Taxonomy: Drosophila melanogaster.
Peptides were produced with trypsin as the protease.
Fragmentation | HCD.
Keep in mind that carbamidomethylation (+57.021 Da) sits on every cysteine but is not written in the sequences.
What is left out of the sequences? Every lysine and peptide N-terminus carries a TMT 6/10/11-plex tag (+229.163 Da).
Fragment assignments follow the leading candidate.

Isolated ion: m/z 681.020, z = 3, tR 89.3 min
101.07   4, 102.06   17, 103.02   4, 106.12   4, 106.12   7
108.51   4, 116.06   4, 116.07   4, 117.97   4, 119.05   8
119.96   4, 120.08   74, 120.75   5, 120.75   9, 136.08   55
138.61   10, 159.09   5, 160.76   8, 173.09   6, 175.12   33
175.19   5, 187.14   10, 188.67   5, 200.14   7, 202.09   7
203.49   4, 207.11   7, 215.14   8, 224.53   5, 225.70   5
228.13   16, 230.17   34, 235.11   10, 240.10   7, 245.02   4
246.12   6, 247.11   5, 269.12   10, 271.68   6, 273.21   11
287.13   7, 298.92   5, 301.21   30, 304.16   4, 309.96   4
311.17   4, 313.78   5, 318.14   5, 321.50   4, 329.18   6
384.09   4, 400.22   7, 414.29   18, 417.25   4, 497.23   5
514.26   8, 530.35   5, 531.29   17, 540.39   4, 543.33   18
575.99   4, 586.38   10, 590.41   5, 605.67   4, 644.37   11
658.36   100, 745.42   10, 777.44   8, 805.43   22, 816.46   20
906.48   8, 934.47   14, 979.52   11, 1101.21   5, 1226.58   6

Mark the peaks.
y1 +R 175.12
y2 +E 304.16
y3 +I 417.25
y4 +N 531.29
y5 +L 644.37
y6 +T 745.42
y7 +A 816.46
y8 +Y 979.52
b1 +A 301.21
b2 +I 414.29
b3 +E 543.33
b4 +D 658.36
b5 +F 805.43
b6 +E 934.47
y2-NH3 287.13
y3-NH3 400.22
y4-NH3 514.26
a1 273.21
a5 777.44
a6 906.48
AT internal 173.09
TL-CO internal 187.14
LN-CO internal 200.14
YA-CO internal 207.11
TL internal 215.14
LN internal 228.13
YA internal 235.11
TLN-H2O internal 311.17
TLN internal 329.18
Q immonium 101.07
E immonium 102.06
F immonium 120.08
Y immonium 136.08
intact tag 230.17

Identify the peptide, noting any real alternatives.
AIEDFEQYATLNIER
Probability: 99%
Alternatives: nothing close

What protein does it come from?
Vitellogenin-2 (Yp2, P02844), residues 213 to 227.

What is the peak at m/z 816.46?
The signal at m/z 816.46 corresponds to y7, namely the last 7 residues (ATLNIER), charge 1+.

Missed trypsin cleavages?
None were missed.